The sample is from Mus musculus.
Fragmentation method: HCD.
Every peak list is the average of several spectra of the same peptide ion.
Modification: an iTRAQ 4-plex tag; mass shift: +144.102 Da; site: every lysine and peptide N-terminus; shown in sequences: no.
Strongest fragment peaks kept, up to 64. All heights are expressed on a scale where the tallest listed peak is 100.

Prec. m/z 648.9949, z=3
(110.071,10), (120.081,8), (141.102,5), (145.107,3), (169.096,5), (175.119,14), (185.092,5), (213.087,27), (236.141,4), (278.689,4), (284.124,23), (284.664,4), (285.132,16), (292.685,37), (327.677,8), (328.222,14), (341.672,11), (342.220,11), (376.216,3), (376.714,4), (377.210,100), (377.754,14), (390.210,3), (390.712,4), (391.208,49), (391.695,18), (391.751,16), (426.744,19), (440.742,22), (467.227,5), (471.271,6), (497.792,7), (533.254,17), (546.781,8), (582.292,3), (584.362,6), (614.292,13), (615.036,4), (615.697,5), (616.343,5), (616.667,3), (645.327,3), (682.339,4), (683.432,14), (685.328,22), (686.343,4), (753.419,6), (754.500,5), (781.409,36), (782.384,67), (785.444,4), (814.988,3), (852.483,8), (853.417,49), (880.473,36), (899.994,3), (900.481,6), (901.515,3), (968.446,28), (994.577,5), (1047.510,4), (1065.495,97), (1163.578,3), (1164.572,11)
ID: TRS[Phospho]LVVPDAPAFYER
Confidence: favoured, 75%
Other contenders: T[Phospho]RSLVVPDAPAFYER, outside chance, 25%
The peaks do not settle the modification site.
Source protein: Endosome-associated-trafficking regulator 1 (Entr1, A2AIW0)
Fragment matches for the first candidate:
* 175.119 = y1
* 467.227 = y3
* 614.292 = y4
* 685.328 = y5
* 782.384 = y6
* 391.695 = y6++
* 853.417 = y7
* 968.446 = y8
* 1065.495 = y9
* 533.254 = y9++
* 1164.572 = y10
* 285.132 = b3++
* 682.339 = b4
* 341.672 = b4++
* 781.409 = b5
* 391.208 = b5++
* 880.473 = b6
* 440.742 = b6++
* 546.781 = b8++
* 1163.578 = b9
* 582.292 = b9++
* 236.141 = b3-H3PO4++
* 584.362 = b4-H3PO4
* 292.685 = b4-H3PO4++
* 683.432 = b5-H3PO4
* 342.220 = b5-H3PO4++
* 391.751 = b6-H3PO4++
* 994.577 = b8-H3PO4
* 497.792 = b8-H3PO4++
* 753.419 = a5
* 852.483 = a6
* 616.343 = precursor-H3PO4+++
* 141.102 = AP-CO internal
* 169.096 = AP internal
* 185.092 = PD-CO internal
* 213.087 = PD internal
* 284.124 = PDA internal
* 120.081 = F immonium
* 145.107 = tag ion
* 616.667 = precursor-H3PO4+++ M+1
* 686.343 = y5 M+1